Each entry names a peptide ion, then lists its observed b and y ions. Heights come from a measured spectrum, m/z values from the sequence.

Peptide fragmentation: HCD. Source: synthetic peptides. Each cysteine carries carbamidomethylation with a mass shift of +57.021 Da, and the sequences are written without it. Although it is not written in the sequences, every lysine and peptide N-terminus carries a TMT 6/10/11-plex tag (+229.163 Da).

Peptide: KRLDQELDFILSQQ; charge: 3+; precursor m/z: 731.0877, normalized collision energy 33
147.076 44 y1
275.135 10 y2
362.167 13 y3
475.251 4 y4
486.324 13 b4++
550.353 2 b5++
614.874 6 b6++
671.416 5 b7++
728.930 89 b8++
802.464 100 b9++
859.006 92 b10++
915.548 38 b11++
959.064 13 b12++
971.640 4 b4
1023.093 6 b13++

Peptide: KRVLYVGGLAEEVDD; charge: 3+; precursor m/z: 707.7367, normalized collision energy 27
134.045 4 y1
249.072 34 y2
348.140 8 y3
477.183 1 y4
559.876 3 b5++
609.410 6 b6++
666.432 10 b8++
722.974 25 b9++
758.492 34 b10++
823.014 48 b11++
887.535 100 b12++
937.069 17 b13++

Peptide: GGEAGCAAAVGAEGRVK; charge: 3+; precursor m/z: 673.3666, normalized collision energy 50
287.192 18 b1
344.213 21 b2
344.737 8 y4++
376.276 62 y1
473.256 100 b3
475.344 34 y2
544.293 60 b4
601.314 89 b5
688.467 19 y4
761.345 74 b6
773.422 4 y14++
817.509 3 y5
832.382 50 b7
888.546 5 y6
903.419 34 b8
945.568 23 y7
974.456 17 b9
1044.636 11 y8
1115.673 13 y9
1130.546 4 b11
1186.711 9 y10
1257.748 7 y11
1417.778 4 y12

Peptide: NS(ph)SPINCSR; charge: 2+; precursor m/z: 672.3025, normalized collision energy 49
175.119 100 y1
262.151 34 y2
344.213 85 b1
422.182 27 y3
536.225 18 y4
649.309 8 y5
746.361 28 y6
833.393 14 y7

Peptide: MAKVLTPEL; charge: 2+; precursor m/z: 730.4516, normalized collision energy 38
261.145 4 y2
358.197 34 y3
361.211 11 b1
432.248 7 b2
444.791 42 b4++
459.245 7 y4
501.333 82 b5++
551.857 100 b6++
600.383 2 b7++
664.904 28 b8++
789.506 13 b3
888.574 14 b4
1001.658 14 b5
1028.655 2 y7
1099.692 3 y8
1102.706 12 b6

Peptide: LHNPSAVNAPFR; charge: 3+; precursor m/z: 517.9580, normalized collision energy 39
175.119 17 y1
210.124 5 y3++
240.660 34 b2++
297.682 100 b3++
322.187 4 y2
343.254 60 b1
346.208 16 b4++
389.724 19 b5++
419.240 28 y3
425.243 7 b6++
474.777 2 b7++
479.759 3 y9++
480.313 88 b2
490.277 27 y4
531.798 1 b8++
594.356 65 b3
604.320 63 y5
703.389 36 y6
774.426 47 y7
778.441 2 b5
849.478 3 b6
861.458 30 y8
958.510 23 y9

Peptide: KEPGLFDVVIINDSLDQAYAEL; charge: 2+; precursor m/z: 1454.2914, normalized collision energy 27
261.145 4 y2
332.182 4 y3
495.245 7 y4
566.282 4 y5
587.428 22 b1
694.341 14 y6
716.471 59 b2
809.368 4 y7
835.518 22 b11++
870.545 4 b4
892.540 11 b12++
950.053 48 b13++
983.629 14 b5
993.569 14 b14++
1009.484 8 y9
1050.111 15 b15++
1107.625 64 b16++
1130.697 15 b6
1171.654 60 b17++
1207.173 100 b18++
1238.554 12 y11
1245.724 41 b7
1288.704 59 b19++
1324.223 40 b20++
1344.793 18 b8
1351.638 10 y12
1388.744 41 b21++
1443.861 36 b9
1556.945 27 b10
1670.029 19 b11
1899.099 3 b13